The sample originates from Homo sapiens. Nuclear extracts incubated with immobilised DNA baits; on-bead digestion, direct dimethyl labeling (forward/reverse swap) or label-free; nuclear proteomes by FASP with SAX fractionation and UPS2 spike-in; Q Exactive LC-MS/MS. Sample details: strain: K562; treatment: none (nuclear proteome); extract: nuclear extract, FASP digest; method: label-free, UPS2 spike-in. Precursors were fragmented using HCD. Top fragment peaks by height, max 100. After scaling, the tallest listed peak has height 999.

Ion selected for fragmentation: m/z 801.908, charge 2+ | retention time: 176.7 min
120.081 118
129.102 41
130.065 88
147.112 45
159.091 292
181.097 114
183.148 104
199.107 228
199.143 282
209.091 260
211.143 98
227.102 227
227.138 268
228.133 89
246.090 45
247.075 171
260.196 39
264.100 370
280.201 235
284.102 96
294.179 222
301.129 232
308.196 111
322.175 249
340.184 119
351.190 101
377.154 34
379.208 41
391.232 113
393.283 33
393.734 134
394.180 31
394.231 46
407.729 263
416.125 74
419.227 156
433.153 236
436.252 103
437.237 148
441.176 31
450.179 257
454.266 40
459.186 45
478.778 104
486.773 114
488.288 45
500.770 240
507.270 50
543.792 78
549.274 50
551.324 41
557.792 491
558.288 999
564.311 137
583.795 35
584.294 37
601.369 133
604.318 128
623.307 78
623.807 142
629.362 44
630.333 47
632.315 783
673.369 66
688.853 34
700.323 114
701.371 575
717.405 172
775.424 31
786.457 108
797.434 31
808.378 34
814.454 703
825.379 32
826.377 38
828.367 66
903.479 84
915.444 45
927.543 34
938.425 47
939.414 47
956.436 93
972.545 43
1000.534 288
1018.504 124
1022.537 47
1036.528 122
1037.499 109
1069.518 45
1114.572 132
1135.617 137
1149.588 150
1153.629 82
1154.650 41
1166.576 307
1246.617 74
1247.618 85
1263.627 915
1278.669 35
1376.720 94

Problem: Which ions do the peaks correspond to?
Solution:
264.100	y2 +NM
450.179	y3 +W
700.323	y5 +HI
828.367	y6 +Q
956.436	y7 +Q
1069.518	y8 +I
1166.576	y9 +P
583.795	y9++
1263.627	y10 +P
632.315	y10++
1376.720	y11 +L
688.853	y11++
227.102	b2 +EP
340.184	b3 +L
437.237	b4 +P
775.424	b7 +PIQ
903.479	b8 +Q
1153.629	b10 +HI
246.090	y2-H2O
247.075	y2-NH3
433.153	y3-NH3
939.414	y7-NH3
1246.617	y10-NH3
623.807	y10-NH3++
209.091	b2-H2O
322.175	b3-H2O
419.227	b4-H2O
629.362	b6-H2O
1022.537	b9-H2O
1135.617	b10-H2O
199.107	a2
308.196	PLP internal
379.208	QHI internal
394.180	QQH internal
436.252	PPIQ internal
564.311	PPIQQ internal
604.318	PIQQH internal
701.371	PPIQQH internal
717.405	PIQQHI internal
159.091	imm. W
584.294	y9++ M+1
1247.618	y10-NH3 M+1

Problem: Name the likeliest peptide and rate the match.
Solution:
- EPLPPIQQHIWNM (prob. 0.99)

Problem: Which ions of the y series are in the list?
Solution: y2, y3, y5, y6, y7, y8, y9, y10 and y11.

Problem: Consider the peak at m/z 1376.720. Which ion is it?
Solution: mz=1376.720; ion=y11; description=the last 11 residues (LPPIQQHIWNM), charge 1+